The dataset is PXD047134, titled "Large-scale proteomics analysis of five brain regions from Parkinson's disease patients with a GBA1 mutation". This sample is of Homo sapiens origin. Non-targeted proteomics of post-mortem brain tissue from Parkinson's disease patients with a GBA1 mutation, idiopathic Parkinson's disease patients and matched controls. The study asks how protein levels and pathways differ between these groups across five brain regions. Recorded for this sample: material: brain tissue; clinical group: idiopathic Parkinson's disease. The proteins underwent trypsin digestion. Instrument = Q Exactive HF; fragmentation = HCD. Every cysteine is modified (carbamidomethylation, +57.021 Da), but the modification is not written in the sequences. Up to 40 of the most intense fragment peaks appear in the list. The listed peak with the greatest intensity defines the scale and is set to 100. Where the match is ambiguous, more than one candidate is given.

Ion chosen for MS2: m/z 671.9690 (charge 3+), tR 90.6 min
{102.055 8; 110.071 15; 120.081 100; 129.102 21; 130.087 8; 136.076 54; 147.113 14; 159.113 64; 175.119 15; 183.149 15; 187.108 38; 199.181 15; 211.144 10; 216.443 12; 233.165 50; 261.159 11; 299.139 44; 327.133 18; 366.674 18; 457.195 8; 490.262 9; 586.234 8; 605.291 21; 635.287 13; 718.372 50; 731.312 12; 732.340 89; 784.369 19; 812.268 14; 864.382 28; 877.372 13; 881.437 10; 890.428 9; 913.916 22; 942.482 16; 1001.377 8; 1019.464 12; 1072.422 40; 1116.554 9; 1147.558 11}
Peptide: FLDDEHEDAPLPTEEEK [90%]
Elemental formula: C87H128N20O35
Calculated mass: 2012.8851 Da
Mass error: +0.0 ppm
Matched intensity: 49%
Bond coverage: 6 of 16
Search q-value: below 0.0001
Protein match: Rap guanine nucleotide exchange factor 4 (RAPGEF4, Q8WZA2)
Protein positions: 289-305
Order not shown by the fragments: F1-L2, D3-D8, P10-L11, T13-E16
Ion assignments:
| m/z | ion |
|---|---|
| 102.055 | imm(E) |
| 110.071 | imm(H) |
| 120.081 | imm(F) |
| 129.102 | y1-H2O |
| 130.087 | y1-NH3 |
| 147.113 | y1 |
| 183.149 | internal PL-CO |
| 211.144 | internal PL |
| 233.165 | a2 |
| 261.159 | b2 |
| 366.674 | y6²⁺ |
| 457.195 | internal PTEE |
| 586.234 | internal PTEEE |
| 635.287 | y5 |
| 732.340 | y6 |
| 877.372 | y15²⁺ |
| 942.482 | y8 |
| 1001.377 | b8 |
| 1072.422 | b9 |